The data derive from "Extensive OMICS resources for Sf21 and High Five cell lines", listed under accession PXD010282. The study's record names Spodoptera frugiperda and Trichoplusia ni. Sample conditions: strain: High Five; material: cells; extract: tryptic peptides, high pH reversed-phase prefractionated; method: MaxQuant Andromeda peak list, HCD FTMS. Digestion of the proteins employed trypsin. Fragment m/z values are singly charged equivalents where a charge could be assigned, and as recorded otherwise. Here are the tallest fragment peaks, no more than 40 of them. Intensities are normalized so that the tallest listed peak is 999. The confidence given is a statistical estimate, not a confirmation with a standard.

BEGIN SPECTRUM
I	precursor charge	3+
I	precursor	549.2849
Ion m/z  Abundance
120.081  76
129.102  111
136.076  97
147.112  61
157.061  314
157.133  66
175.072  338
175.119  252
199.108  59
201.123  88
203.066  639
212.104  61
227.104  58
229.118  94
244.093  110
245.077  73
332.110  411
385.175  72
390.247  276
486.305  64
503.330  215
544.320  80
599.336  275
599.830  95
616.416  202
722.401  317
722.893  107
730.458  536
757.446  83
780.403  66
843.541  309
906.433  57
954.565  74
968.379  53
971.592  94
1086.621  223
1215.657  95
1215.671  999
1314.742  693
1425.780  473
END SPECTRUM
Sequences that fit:
* SDEVEDQLNLLSKR: 99%
Mods: none
Chemical formula: C68H116N20O27
Mass error: +0.6 ppm
Intensity explained: 82%
Bond coverage: 11 of 13
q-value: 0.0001
Peak annotations: 175.12 y1, 390.25 y3, 503.33 y4, 616.42 y5, 730.46 y6, 843.54 y7, 971.59 y8, 486.31 y8^2, 1086.62 y9, 1215.67 y10, 1314.74 y11, 722.40 y12^2, 203.07 b2, 332.11 b3, 954.57 y8-17, 599.34 y10-18^2, 599.83 y10-17^2, 1425.78 y12-18, 175.07 a2, 201.12 LS internal, 229.12 EV internal, 244.09 DQ internal, 245.08 DE internal